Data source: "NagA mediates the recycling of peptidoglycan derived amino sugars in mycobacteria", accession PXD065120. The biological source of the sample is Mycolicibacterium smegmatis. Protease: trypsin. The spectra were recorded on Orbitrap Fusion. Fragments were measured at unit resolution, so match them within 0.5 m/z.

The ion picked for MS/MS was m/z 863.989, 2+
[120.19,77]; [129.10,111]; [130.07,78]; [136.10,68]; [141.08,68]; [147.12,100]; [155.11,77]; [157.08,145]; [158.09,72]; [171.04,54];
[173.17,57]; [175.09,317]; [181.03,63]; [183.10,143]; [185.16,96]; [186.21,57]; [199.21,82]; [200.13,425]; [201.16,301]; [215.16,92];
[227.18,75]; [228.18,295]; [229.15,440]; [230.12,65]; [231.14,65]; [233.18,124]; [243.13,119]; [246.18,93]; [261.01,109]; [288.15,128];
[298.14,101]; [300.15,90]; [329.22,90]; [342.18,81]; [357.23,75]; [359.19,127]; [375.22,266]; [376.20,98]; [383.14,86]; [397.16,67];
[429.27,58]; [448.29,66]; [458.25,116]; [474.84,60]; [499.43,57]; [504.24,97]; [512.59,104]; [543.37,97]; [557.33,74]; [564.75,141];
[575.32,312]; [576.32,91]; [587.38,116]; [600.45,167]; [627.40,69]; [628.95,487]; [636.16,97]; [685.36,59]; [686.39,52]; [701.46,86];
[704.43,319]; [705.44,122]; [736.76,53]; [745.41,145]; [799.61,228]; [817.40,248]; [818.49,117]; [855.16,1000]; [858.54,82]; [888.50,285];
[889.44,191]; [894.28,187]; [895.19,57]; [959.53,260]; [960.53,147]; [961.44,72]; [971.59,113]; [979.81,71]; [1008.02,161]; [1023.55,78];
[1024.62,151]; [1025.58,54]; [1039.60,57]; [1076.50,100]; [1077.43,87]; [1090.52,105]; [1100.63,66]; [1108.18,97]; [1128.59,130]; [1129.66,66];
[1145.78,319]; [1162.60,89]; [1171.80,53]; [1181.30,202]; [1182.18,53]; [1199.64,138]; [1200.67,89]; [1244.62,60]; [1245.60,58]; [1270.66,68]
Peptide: ELLDRELLGISEALR
Assignment confidence: 0.99
Other possibilities: none found
Elemental formula: C75H131N21O25
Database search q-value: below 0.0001
Assigned peaks: 175.09 = y1, 288.15 = y2, 359.19 = y3, 575.32 = y5, 745.41 = y7, 858.54 = y8, 971.59 = y9, 1100.63 = y10, 628.95 = y11++, 799.61 = y14++, 243.13 = b2, 627.40 = b5, 1039.60 = b9, 157.08 = y1-H2O, 342.18 = y3-NH3, 557.33 = y5-H2O, 215.16 = a2, 855.16 = precursor-H2O++, 576.32 = y5 isotope